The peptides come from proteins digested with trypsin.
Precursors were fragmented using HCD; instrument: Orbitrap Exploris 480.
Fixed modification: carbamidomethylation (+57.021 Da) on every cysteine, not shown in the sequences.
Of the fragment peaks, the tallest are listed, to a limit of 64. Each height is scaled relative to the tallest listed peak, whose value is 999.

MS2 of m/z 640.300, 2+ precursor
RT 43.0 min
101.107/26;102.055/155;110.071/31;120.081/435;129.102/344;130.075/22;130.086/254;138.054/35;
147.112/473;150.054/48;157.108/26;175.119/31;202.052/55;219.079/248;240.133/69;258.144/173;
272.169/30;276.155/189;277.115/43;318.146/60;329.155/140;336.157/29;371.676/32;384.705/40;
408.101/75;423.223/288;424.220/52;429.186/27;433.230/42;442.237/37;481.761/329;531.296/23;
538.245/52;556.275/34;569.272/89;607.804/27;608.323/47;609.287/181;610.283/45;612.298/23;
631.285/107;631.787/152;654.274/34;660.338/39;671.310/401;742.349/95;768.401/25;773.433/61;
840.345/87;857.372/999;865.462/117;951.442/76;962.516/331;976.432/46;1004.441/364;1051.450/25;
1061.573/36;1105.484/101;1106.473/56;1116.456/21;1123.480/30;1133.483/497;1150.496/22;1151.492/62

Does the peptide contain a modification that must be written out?
No, nothing to report.

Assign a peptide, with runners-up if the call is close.
RGDINDADFEK
Confidence in the match: 0.99

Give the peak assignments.
K immonium at 101.107, E immonium at 102.055, F immonium at 120.081, y1-H2O at 129.102, y1-NH3 at 130.086, y1 at 147.112, y2-H2O at 258.144, y2 at 276.155, internal FE at 277.115, b3 at 329.155, b6²⁺ at 336.157, b7²⁺ at 371.676, y3 at 423.223, b8²⁺ at 429.186, b4 at 442.237, y4 at 538.245, b5 at 556.275, y5 at 609.287, precursor-H2O²⁺ at 631.285, precursor-NH3²⁺ at 631.787, b6-NH3 at 654.274, b6 at 671.310, b7 at 742.349, b8-NH3 at 840.345, b8 at 857.372, y8 at 951.442, b9 at 1004.441, y10-H2O at 1105.484, y10-NH3 at 1106.473, b10-NH3 at 1116.456, y10 at 1123.480, b10 at 1133.483

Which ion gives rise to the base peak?
The ion b8 accounts for m/z 857.372: the first 8 residues (RGDINDAD), charge 1+.

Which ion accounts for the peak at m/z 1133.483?
m/z 1133.483 is due to b10, that is, the first 10 residues (RGDINDADFE), charge 1+.

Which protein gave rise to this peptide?
Replicative DNA helicase (dnaC, Q1MJ14, Rhizobium johnstonii), residues 306 to 316; it is shared, with other genes numbering 13.